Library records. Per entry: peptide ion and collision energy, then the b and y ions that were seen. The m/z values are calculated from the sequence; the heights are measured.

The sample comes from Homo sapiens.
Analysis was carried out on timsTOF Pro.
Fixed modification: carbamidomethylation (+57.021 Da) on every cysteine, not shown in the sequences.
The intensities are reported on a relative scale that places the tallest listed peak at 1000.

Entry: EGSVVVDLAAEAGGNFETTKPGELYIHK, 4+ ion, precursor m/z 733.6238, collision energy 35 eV
(284.172,667) [y(2)];
(373.172,783) [b(4)];
(397.256,411) [y(3)];
(472.240,698) [b(5)];
(560.319,714) [y(4)];
(571.309,489) [b(6)];
(643.859,636) [y(11)++];
(673.403,737) [y(5)];
(686.336,682) [b(7)];
(708.380,861) [y(12)++];
(799.420,582) [b(8)];
(838.936,651) [y(14)++];
(867.446,1000) [y(15)++];
(870.457,675) [b(9)];
(895.957,613) [y(16)++];
(931.476,752) [y(17)++];
(956.520,240) [y(8)];
(1031.516,1000) [y(19)++];
(1123.576,822) [y(21)++]

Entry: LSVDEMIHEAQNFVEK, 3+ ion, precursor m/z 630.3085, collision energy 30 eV
(522.292,456) [y(4)];
(636.335,292) [y(5)];
(673.332,728) [y(11)++];
(675.302,156) [b(6)];
(764.394,558) [y(6)];
(795.367,571) [y(13)++];
(835.431,408) [y(7)];
(844.901,803) [y(14)++];
(888.417,1000) [y(15)++];
(964.473,837) [y(8)];
(1101.532,796) [y(9)]

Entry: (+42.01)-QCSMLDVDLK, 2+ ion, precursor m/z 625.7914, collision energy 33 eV
(375.224,656) [y(3)];
(474.292,643) [y(4)];
(549.180,198) [b(4)];
(589.319,528) [y(5)];
(662.264,144) [b(5)];
(702.403,1000) [y(6)];
(777.291,202) [b(6)];
(876.359,137) [b(7)];
(1104.470,94) [b(9)]

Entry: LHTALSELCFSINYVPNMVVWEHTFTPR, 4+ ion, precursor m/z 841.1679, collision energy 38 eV
(272.172,911) [y(2)];
(536.319,653) [b(5)];
(586.792,887) [b(10)++];
(621.336,791) [y(5)];
(623.351,371) [b(6)];
(630.308,1000) [b(11)++];
(752.394,476) [b(7)];
(758.394,589) [y(6)];
(807.398,669) [y(13)++];
(856.932,557) [y(14)++];
(865.478,532) [b(8)];
(887.437,564) [y(7)];
(923.464,839) [b(16)++];
(938.464,444) [y(15)++];
(995.486,605) [y(16)++];
(1025.508,436) [b(9)];
(1073.516,661) [y(8)];
(1095.540,871) [b(19)++];
(1095.544,597) [y(18)++];
(1259.609,677) [b(11)];
(1271.653,129) [y(10)]

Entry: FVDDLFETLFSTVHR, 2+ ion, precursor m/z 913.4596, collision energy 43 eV
(312.178,459) [y(2)];
(362.171,500) [b(3)];
(477.198,365) [b(4)];
(590.282,500) [b(5)];
(599.326,764) [y(5)];
(737.350,1000) [b(6)];
(746.394,608) [y(6)];
(859.478,493) [y(7)];
(960.526,534) [y(8)];
(967.441,284) [b(8)];
(1089.569,602) [y(9)];
(1236.637,291) [y(10)];
(1579.775,521) [y(13)]

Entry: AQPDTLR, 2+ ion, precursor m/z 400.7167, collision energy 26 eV
(297.156,192) [b(3)];
(389.251,805) [y(3)];
(412.183,230) [b(4)];
(504.278,257) [y(4)];
(601.330,1000) [y(5)];
(626.314,314) [b(6)]

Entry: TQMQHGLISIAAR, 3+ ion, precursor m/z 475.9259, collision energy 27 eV
(317.193,275) [y(3)];
(398.692,420) [b(7)++];
(430.277,488) [y(4)];
(469.283,502) [y(9)++];
(517.309,227) [y(5)];
(598.832,1000) [y(11)++];
(626.271,362) [b(5)];
(630.393,377) [y(6)];
(662.861,401) [y(12)++];
(683.293,353) [b(6)];
(743.477,372) [y(7)];
(796.377,444) [b(7)];
(800.499,275) [y(8)];
(1065.616,324) [y(10)]

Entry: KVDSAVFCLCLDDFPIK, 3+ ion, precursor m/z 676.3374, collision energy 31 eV
(357.250,444) [y(3)];
(454.221,939) [b(8)++];
(501.267,528) [b(5)];
(504.247,683) [y(8)++];
(504.318,395) [y(4)];
(600.335,306) [b(6)];
(619.345,217) [y(5)];
(640.804,489) [y(10)++];
(734.372,855) [y(6)];
(747.404,528) [b(7)];
(762.347,222) [b(13)++];
(847.456,1000) [y(7)];
(907.434,489) [b(8)];
(1007.487,622) [y(8)];
(1020.518,550) [b(9)];
(1120.571,406) [y(9)];
(1180.549,200) [b(10)]

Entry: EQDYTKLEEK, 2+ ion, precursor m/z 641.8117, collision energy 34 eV
(536.199,727) [b(4)];
(747.425,625) [y(6)];
(765.341,852) [b(6)];
(1007.468,511) [b(8)];
(1025.515,1000) [y(8)]